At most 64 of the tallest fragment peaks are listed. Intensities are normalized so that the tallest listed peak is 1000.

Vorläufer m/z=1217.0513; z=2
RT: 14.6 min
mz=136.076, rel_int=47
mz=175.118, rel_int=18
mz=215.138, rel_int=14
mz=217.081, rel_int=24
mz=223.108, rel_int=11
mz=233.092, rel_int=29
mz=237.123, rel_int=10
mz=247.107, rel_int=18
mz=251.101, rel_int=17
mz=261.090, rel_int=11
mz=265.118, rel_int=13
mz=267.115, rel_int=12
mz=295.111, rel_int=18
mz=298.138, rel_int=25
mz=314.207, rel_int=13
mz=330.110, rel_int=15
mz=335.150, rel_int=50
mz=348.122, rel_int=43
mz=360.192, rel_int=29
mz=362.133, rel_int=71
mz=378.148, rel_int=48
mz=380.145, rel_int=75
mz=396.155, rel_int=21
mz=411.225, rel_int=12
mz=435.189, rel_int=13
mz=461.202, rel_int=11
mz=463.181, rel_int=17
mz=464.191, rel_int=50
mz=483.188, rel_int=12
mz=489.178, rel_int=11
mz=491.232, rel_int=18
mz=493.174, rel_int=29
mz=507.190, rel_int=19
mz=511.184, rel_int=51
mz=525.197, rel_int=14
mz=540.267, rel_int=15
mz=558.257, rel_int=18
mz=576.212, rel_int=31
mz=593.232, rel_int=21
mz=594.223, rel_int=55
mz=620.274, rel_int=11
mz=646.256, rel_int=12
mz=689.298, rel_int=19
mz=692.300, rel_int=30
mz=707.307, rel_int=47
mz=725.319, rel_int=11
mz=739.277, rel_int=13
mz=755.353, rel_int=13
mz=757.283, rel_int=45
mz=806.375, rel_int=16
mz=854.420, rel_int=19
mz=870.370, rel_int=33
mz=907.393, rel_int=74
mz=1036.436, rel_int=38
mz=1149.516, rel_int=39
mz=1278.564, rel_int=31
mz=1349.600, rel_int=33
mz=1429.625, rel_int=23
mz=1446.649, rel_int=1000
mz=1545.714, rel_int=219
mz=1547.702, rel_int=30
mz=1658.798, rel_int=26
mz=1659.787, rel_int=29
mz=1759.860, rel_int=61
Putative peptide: YSEMYTIVPAEIESQVEEC[Carbamidomethyl]R (99%)
Modifications: carbamidomethylation on C19
Formula: C104H161N25O38S2
Monoisotopic mass: 2432.0876 Da
Intensity explained: 87%
Backbone bonds with an ion: 17 of 19
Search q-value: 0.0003
Measured neutral mass: 2432.088 Da
Stretches of unproven order: Y1-S2, S14-Q15
Assignments:
mz,ion
136.076,Imm-Y
175.118,y(1)
215.138,int. TI
217.081,int. SE
223.108,a(2)
233.092,b(2)-H2O
237.123,int. YT-CO
247.107,int. YT-H2O
251.101,b(2)
261.090,int. EM
265.118,int. YT
267.115,int. MY-CO
295.111,int. MY
298.138,int. PAE
314.207,int. TIV
330.110,int. SEM-H2O
335.150,y(2)
348.122,int. SEM
362.133,b(3)-H2O
378.148,int. MYT-H2O
380.145,b(3)
396.155,int. MYT
411.225,int. PAEI
464.191,y(3)
483.188,a(4)
493.174,b(4)-H2O
511.184,b(4)
525.197,int. EMYT
540.267,int. PAEIE
576.212,y(4)-NH3
593.232,y(4)
692.300,y(5)
757.283,b(6)-H2O
870.370,b(7)-H2O
907.393,y(7)
1036.436,y(8)
1149.516,y(9)
1278.564,y(10)
1349.600,y(11)
1429.625,y(12)-NH3
1446.649,y(12)
1545.714,y(13)
1658.798,y(14)
1659.787,y(14) iso1
1759.860,y(15)

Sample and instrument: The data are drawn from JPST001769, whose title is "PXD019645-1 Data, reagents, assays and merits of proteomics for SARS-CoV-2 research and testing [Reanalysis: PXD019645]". The sample was digested using trypsin. Tandem mass spectra were obtained on Orbitrap Fusion Lumos.